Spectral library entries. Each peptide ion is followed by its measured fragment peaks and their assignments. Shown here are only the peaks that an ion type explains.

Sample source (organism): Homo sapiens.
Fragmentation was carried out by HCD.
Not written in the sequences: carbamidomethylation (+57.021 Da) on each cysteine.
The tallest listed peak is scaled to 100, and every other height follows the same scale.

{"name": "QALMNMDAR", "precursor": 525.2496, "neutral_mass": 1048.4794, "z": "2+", "ions": [[172.108, 9, "a_2"], [175.120, 33, "y_1"], [182.093, 31, "b_2-18"], [200.104, 8, "b_2"], [246.092, 6, "int MN"], [246.157, 100, "y_2"], [295.178, 6, "b_3-18"], [296.161, 25, "b_3-17"], [313.187, 16, "b_3"], [361.183, 8, "y_3"], [492.224, 7, "y_4"], [516.243, 56, "p-18^2"], [589.243, 8, "y_5-17"], [606.268, 82, "y_5"], [737.310, 60, "y_6"], [786.328, 29, "b_7-18"], [850.394, 50, "y_7"], [921.423, 8, "y_8"]]}
Assignment confidence: 0.99

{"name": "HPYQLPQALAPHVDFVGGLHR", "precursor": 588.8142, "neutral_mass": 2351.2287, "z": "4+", "ions": [[110.071, 22, "imm H"], [120.081, 7, "imm F"], [175.118, 17, "y_1"], [185.128, 8, "int AL"], [198.123, 7, "int PQ-28"], [207.124, 6, "a_2"], [226.118, 45, "int PQ"], [235.118, 88, "b_2"], [237.134, 6, "int HV"], [263.623, 14, "b_4^2"], [270.155, 6, "y_5^2"], [292.128, 8, "int YQ"], [297.155, 14, "int PQA"], [312.177, 9, "y_2"], [334.184, 6, "int PHV"], [368.693, 6, "b_6^2"], [380.170, 30, "b_3-18"], [389.181, 19, "int PYQ"], [398.178, 8, "b_3"], [432.720, 7, "b_7^2"], [449.212, 9, "int PHVD"], [468.239, 10, "b_8^2"], [481.277, 7, "int PQALA"], [482.282, 13, "y_4"], [502.267, 7, "int PYQL"], [508.230, 23, "b_4-18"], [526.240, 61, "b_4"], [539.303, 69, "y_5"], [568.801, 35, "y_10^2"], [571.975, 16, "y_16^3"], [572.311, 23, "y_16^3 isotope"], [596.280, 7, "int PHVDF"], [611.327, 17, "a_5"], [617.326, 81, "y_11^2"], [621.312, 35, "b_5-18"], [638.372, 17, "y_6"], [639.322, 100, "b_5"], [652.845, 18, "y_12^2"], [709.385, 18, "y_13^2"], [744.905, 43, "y_14^2"], [775.398, 6, "b_14-18^2"], [775.902, 6, "b_14-18^2 isotope"], [785.438, 28, "y_7"], [800.424, 26, "y_15-17^2"], [808.933, 8, "y_15^2"], [809.434, 9, "y_15^2 isotope"], [857.460, 20, "y_16^2"], [864.430, 9, "b_7"], [900.465, 55, "y_8"], [935.475, 10, "b_8"], [999.535, 41, "y_9"], [1136.593, 9, "y_10"], [1233.645, 34, "y_11"], [1304.683, 7, "y_12"]]}
Assignment confidence: 0.99

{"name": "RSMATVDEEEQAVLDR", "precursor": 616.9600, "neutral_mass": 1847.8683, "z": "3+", "ions": [[158.093, 6, "y_1-17"], [175.119, 44, "y_1"], [240.098, 6, "int EQ-18"], [245.076, 14, "int DE"], [258.108, 6, "int EQ"], [290.145, 28, "y_2"], [342.198, 23, "y_6-18^2"], [403.230, 71, "y_3"], [446.219, 11, "b_4"], [502.298, 72, "y_4"], [547.267, 51, "b_5"], [573.336, 100, "y_5"], [646.334, 53, "b_6"], [684.370, 26, "y_6-17"], [701.393, 76, "y_6"], [761.361, 86, "b_7"], [830.443, 45, "y_7"], [890.401, 67, "b_8"], [959.479, 14, "y_8"], [1019.450, 55, "b_9"], [1148.494, 15, "b_10"], [1203.553, 10, "y_10"]]}
Assignment confidence: 0.90